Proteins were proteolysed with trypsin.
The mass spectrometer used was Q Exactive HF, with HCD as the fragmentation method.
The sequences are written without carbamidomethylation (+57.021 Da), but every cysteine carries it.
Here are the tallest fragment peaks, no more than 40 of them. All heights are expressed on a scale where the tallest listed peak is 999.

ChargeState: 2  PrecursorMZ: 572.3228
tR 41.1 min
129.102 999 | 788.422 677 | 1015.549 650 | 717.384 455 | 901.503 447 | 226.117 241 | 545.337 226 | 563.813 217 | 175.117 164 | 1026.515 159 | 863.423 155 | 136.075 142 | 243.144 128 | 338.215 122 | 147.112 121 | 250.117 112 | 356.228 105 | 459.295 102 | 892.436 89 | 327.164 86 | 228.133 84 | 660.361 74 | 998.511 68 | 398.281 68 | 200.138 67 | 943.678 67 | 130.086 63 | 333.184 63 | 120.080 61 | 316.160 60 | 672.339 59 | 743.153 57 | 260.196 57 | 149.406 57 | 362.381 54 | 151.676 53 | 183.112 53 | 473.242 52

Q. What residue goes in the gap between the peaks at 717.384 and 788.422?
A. A gap of 71.038 fits alanine (A), residue mass 71.037.

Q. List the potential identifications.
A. KNLASELNVR
Confidence in the match: highly likely

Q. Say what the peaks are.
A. 175.117 y(1) | 717.384 y(6) | 788.422 y(7) | 901.503 y(8) | 1015.549 y(9) | 243.144 b(2) | 356.228 b(3) | 998.511 y(9)-NH3 | 226.117 b(2)-NH3 | 338.215 b(3)-H2O | 563.813 precursor-NH3^2 | 200.138 int NL-CO | 228.133 int NL

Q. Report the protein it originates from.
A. Uncharacterized protein (At3g63050, F4IZM5, Arabidopsis thaliana), residues 91 to 100 (shared; other genes: 2).

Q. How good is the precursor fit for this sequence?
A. The theoretical value, m/z 572.3277, yields a relative error of -8.5 ppm.

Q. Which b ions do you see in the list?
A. b2 and b3.